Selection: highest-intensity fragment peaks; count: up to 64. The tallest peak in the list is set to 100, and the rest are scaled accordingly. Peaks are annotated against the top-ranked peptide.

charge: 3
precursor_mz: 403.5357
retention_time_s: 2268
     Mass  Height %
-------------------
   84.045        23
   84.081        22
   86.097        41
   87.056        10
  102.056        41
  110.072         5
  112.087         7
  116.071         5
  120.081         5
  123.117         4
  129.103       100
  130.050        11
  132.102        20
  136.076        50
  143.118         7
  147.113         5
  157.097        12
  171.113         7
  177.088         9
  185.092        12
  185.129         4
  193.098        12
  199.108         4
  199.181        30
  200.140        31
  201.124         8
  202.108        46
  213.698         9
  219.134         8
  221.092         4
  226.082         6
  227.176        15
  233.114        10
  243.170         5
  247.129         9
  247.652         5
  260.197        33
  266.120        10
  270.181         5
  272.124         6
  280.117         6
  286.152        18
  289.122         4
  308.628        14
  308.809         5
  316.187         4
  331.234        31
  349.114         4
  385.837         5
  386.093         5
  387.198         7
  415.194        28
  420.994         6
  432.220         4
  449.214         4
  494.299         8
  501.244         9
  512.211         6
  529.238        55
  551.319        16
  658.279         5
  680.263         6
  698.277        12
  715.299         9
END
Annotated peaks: Imm-E-H2O at 84.045, Imm-K-NH3 at 84.081, Imm-L/I at 86.097, Imm-N at 87.056, Imm-E at 102.056, Imm-R-NH3 at 112.087, y1 at 132.102, Imm-Y at 136.076, y2-NH3 at 243.170, y4²⁺ at 247.652, y2 at 260.197, b2 at 286.152, y3 at 331.234, a3 at 387.198, b3 at 415.194, y4 at 494.299, a4 at 501.244, b4-NH3 at 512.211, b4 at 529.238, y5 at 551.319, b5 at 658.279, b6-NH3 at 698.277, b6 at 715.299
Putative IDs: {"REENEGYAKL": 0.99}
Modified residues: none
Monoisotopic mass: 1207.5833 Da
Species: Homo sapiens
Observed mass: 1207.585 Da
Stretches of unproven order: R1-E2

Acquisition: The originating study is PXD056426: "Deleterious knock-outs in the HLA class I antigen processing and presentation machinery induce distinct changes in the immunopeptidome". Taxonomy: Homo sapiens. Experimental condition: strain: HAP1; material: cultured cells; extract: HLA class I immunopeptides (W6/32 immunoprecipitation). Keep in mind that nobody digested this sample with a protease before measuring it. MS instrument: Q Exactive HF | fragmentation: HCD.